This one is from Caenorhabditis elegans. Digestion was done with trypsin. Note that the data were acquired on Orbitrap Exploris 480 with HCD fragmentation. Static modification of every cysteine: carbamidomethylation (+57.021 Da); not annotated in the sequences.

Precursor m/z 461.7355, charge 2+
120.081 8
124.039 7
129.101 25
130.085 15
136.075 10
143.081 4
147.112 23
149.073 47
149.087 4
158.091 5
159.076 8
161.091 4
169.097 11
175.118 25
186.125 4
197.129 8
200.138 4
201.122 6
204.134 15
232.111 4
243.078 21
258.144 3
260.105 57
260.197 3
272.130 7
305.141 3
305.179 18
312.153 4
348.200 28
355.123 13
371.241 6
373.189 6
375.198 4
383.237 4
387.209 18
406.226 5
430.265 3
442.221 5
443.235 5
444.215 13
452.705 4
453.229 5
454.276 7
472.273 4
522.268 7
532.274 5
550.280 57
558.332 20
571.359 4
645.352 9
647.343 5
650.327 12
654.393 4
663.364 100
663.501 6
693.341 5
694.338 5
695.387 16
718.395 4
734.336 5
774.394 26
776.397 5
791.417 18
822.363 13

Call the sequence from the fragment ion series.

The precursor has m/z 461.7355 and charge 2+, which gives a neutral mass of 921.456 Da.

Start at 19.018 (water plus a proton) and follow the y series from the C-terminus:
y1 147.112: +128.094 = K
y2 204.134: +57.022 = G
y3 305.179: +101.045 = T
y4 406.226: +101.047 = T
y6 550.280: +144.054 = a gap that fits G + S (order open)
y7 663.364: +113.084 = L/I
y8 791.417: +128.053 = Q
Last y ion to whole peptide (MH+): 131.05 = M

In the b series, reading runs from the N-terminus and begins at a proton (1.007):
b2 260.105: +259.098 = a gap that fits C(+57.02) + V, or M + Q (order open)
b3 373.189: +113.084 = L/I

The steps fix MQL[144.054 Da]TTGK, where a mass stands for residues that they leave open. L = Leu or Ile.

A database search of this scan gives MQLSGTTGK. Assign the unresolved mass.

The gap of 144.054 is SG, calculated 144.053.
Its calculated mass is 921.459 Da, and the precursor gives 921.456.

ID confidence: high
Explained peaks: 129.101 [y1-H2O], 130.085 [y1-NH3], 147.112 [y1], 159.076 [int GT], 186.125 [y2-H2O], 201.122 [int LS], 204.134 [y2], 232.111 [a2], 243.078 [b2-NH3], 258.144 [int LSG], 260.105 [b2], 305.179 [y3], 373.189 [b3], 387.209 [y8-H2O++], 406.226 [y4], 532.274 [y6-H2O], 550.280 [y6], 645.352 [y7-H2O], 663.364 [y7], 774.394 [y8-NH3], 791.417 [y8]